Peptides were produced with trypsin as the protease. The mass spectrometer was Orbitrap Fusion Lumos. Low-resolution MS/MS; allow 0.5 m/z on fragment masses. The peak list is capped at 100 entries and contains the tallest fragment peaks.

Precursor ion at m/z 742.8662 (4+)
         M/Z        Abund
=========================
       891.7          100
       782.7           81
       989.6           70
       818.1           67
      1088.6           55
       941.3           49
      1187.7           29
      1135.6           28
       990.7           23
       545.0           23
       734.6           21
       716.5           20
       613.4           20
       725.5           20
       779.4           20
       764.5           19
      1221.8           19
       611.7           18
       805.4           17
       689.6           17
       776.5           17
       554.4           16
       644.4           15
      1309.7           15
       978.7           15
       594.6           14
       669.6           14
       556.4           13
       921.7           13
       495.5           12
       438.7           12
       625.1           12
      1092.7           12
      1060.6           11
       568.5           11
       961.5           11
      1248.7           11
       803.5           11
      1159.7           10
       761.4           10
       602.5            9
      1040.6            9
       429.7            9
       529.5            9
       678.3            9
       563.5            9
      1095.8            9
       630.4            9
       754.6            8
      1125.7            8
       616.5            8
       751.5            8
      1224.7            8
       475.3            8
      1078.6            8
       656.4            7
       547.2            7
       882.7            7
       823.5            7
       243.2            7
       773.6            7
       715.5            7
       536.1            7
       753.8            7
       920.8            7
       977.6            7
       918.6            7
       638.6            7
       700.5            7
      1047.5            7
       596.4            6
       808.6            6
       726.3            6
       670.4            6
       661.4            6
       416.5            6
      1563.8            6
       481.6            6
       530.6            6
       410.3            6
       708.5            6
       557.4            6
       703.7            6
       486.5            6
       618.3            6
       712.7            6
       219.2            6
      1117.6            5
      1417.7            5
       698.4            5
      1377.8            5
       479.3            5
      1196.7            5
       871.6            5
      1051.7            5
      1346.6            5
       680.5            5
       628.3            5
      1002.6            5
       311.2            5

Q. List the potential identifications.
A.
- YRENDTPLVVFAGEELGTGSSRDWAAK, near certain, 99%

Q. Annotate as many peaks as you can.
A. 438.7 (b7^2); 475.3 (y4); 495.5 (b8^2); 545.0 (b9^2); 568.5 (y11^2); 594.6 (b10^2); 625.1 (y12^2); 678.3 (b5); 689.6 (y13^2); 761.4 (b6-H2O); 764.5 (y22^3); 779.4 (b6); 782.7 (y15^2); 818.1 (y16^2); 891.7 (y17^2); 941.3 (y18^2); 961.5 (a8); 977.6 (y9); 989.6 (b8); 1060.6 (y10-H2O or a9); 1078.6 (y10); 1088.6 (b9); 1095.8 (y21^2); 1117.6 (y11-H2O); 1135.6 (y11); 1159.7 (a10); 1187.7 (b10); 1248.7 (y12); 1377.8 (y13); 1563.8 (y15)

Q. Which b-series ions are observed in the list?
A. b5, b6, b7, b8, b9 and b10.